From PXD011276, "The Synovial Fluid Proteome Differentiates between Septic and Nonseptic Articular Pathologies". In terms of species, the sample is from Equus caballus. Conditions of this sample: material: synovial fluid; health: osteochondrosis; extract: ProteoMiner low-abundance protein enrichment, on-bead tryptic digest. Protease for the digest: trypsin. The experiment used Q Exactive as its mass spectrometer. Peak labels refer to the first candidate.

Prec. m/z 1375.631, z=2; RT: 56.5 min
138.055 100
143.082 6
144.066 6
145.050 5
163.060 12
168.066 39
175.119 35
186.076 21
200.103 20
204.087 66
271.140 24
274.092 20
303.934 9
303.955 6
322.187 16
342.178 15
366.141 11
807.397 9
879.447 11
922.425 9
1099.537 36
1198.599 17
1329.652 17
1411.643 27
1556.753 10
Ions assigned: b2 = 143.082; y1 = 175.119; b3 = 271.140; y2 = 322.187; b4 = 342.178; y7 = 879.447; y9 = 1099.537; y10 = 1198.599; y11 = 1329.652
Peptide: AAQAQGQSC[Carbamidomethyl]EYNLMVGYQC[Carbamidomethyl]GLVFR [very likely, 90%]
PTMs: carbamidomethylation on C9 and carbamidomethylation on C19
Chemical formula: C117H180N34O37S3
Matched intensity: 32%
Bonds covered: 9 of 23
Measured neutral mass: 2749.247 Da